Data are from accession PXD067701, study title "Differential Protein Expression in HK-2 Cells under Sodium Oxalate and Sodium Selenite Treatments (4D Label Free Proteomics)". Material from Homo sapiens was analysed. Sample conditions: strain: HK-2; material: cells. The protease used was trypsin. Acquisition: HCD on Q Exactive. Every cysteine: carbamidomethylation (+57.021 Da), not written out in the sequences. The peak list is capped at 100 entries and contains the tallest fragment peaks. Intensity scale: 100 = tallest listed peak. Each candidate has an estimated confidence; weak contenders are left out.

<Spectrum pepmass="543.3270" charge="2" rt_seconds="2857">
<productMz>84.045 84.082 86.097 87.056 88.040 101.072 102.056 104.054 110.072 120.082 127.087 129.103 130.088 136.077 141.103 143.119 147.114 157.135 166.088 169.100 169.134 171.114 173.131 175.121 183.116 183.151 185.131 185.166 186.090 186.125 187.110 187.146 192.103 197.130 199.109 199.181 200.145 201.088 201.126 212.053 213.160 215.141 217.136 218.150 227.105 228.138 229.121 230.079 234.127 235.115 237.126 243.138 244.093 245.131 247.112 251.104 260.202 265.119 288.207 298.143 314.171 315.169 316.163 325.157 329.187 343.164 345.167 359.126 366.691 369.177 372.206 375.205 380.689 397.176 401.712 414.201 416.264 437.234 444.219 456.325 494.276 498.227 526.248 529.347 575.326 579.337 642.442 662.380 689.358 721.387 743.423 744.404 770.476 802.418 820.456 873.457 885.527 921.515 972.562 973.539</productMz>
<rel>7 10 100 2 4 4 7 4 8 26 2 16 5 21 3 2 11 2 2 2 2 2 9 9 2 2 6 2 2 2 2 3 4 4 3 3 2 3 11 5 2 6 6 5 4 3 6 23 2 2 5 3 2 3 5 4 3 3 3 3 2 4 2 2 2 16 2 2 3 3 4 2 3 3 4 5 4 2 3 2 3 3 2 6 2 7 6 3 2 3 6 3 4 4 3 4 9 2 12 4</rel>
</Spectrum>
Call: ISDQLLQIR
Match confidence: 98%
PTMs: none
Formula: C47H84N14O15
Calculated mass: 1084.6241 Da
Explained intensity: 34%
Bonds covered: 7 of 8
From protein: Transportin-3 (TNPO3, Q9Y5L0)
Protein positions: 46-54
Protein's organism: Homo sapiens
Order not fixed by the main ion series: D3-Q4
Identified fragments:
mz,ion
84.045,imm(Q-17)
86.097,imm(L/I)
88.040,imm(D)
101.072,imm(Q)
173.131,a2
175.121,y1
183.116,b2-18
201.126,b2
288.207,y2
298.143,b3-18
416.264,y3
444.219,b4
529.347,y4
642.442,y5
885.527,y7
972.562,y8